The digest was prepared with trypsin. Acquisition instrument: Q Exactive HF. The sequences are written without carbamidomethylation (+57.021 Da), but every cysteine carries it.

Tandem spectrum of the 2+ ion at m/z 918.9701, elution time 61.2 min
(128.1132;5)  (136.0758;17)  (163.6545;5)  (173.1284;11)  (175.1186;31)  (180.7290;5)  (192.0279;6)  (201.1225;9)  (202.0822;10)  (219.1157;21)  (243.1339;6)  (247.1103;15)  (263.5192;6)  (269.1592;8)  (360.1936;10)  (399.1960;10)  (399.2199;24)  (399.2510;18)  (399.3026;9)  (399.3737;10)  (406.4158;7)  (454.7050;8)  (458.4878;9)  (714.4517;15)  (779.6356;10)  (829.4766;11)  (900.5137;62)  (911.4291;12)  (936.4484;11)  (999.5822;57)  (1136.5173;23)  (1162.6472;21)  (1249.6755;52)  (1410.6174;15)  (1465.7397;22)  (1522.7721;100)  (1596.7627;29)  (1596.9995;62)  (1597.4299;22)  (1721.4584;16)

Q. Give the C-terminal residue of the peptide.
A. R, arginine.

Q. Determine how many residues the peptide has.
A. A total of 17 residues.

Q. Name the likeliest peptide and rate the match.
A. NSIGSESYVADEIIIAR
Conf.: near certain, 99%
Lower-ranked matches: none

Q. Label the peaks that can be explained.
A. 175.1186: y1+, 714.4517: y6+, 829.4766: y7+, 900.5137: y8+, 999.5822: y9+, 1162.6472: y10+, 1249.6755: y11+, 1465.7397: y13+, 1522.7721: y14+, 202.0822: b2+, 173.1284: int(SI-CO), 201.1225: int(SI), 243.1339: int(EI), 136.0758: immonium Y